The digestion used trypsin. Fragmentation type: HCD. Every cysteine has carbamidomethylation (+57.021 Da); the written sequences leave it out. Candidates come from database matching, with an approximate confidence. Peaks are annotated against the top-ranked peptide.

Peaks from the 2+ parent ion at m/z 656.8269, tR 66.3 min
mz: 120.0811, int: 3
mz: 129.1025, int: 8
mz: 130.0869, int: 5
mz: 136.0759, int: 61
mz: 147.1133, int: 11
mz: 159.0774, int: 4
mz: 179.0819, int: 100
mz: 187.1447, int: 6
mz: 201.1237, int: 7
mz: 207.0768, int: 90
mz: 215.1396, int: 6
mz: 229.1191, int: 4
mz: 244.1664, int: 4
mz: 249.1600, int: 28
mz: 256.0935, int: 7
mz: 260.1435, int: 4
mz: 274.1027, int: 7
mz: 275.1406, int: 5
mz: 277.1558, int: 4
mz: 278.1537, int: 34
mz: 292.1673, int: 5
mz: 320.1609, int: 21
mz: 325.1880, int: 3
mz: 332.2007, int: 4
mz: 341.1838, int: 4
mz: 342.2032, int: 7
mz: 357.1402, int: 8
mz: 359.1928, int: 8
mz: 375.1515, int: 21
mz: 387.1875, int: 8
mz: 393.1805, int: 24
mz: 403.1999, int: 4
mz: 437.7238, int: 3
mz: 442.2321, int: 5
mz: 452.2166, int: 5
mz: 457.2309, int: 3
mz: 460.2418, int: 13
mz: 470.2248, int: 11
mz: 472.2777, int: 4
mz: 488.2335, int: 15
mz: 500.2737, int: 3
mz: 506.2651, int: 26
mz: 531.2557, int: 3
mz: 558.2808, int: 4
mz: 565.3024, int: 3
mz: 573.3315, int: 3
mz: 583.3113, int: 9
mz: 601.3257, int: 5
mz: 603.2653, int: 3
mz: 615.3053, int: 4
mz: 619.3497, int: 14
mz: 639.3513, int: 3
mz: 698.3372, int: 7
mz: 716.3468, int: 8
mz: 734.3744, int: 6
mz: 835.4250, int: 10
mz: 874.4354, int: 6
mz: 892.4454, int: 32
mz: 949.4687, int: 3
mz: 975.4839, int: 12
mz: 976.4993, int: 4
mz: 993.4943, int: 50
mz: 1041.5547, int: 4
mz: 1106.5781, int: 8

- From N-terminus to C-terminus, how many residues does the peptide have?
  Residues: 11.

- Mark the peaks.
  {"y_1+": 147.1133, "y_2+": 278.1537, "y_3+": 393.1805, "y_4+": 506.2651, "y_5+": 619.3497, "y_6+": 734.3744, "y_7+": 835.4250, "y_8+": 892.4454, "y_9+": 993.4943, "y_10+": 1106.5781, "b_1+": 207.0768, "b_2+": 320.1609, "y_1-H2O+": 129.1025, "y_1-NH3+": 130.0869, "y_2-H2O+": 260.1435, "y_8-H2O+": 874.4354, "y_8-H2O++": 437.7238, "y_9-H2O+": 975.4839, "b_3-H2O+": 403.1999, "a_1+": 179.0819, "a_2+": 292.1673, "int TG": 159.0774, "int IT-CO": 187.1447, "int DI-CO": 201.1237, "int IT": 215.1396, "int DI": 229.1191, "int GTD-H2O": 256.0935, "int GTD": 274.1027, "int DIL": 342.2032, "int TGTD": 375.1515, "int GTDI": 387.1875, "int DILD": 457.2309, "immonium Y": 136.0759}

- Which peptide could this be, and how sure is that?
  [+43.0058]-YITGTDILDMK (confidence 99%)

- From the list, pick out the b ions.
  b1 and b2.

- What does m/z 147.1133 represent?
  At m/z 147.1133 the ion is y_1+, which denotes the last residue (K), charge 1+.

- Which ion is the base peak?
  The signal at m/z 179.0819 corresponds to a_1+, namely the first residue (Y), charge 1+, minus CO.